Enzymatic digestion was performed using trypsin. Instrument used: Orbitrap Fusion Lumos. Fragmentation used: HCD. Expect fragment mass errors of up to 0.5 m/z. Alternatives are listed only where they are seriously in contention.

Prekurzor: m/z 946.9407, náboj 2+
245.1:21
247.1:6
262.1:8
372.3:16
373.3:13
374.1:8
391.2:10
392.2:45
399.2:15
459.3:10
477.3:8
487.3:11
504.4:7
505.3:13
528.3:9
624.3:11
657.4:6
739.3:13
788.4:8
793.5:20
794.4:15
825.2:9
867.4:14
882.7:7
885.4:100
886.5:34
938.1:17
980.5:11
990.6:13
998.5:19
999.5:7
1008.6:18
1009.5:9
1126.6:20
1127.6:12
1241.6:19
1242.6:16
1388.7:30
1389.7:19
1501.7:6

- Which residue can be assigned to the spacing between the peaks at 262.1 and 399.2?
  gap=137.1; residue=histidine (H); residue mass=137.1

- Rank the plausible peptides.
  EDFIFDKIPMEEHDK (99%)

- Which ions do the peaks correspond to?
  885.4 [y7], 392.2 [b3], 886.5 [y7 isotope], 1388.7 [y11], 245.1 [b2], 1126.6 [y9], 998.5 [y8], 1241.6 [y10], 1389.7 [y11 isotope], 1008.6 [b8], 938.1 [precursor-H2O++], 1242.6 [y10 isotope], 399.2 [y3], 867.4 [y7-H2O], 505.3 [b4], 739.3 [a6], 990.6 [b8-H2O], 1127.6 [y9 isotope], 980.5 [y8-H2O], 624.3 [a5], 487.3 [b4-H2O], 528.3 [y4], 825.2 [y13++], 1009.5 [b8 isotope], 788.4 [y6], 477.3 [a4], 262.1 [y2], 999.5 [y8 isotope], 882.7 [y14++], 657.4 [y5], 1501.7 [y12]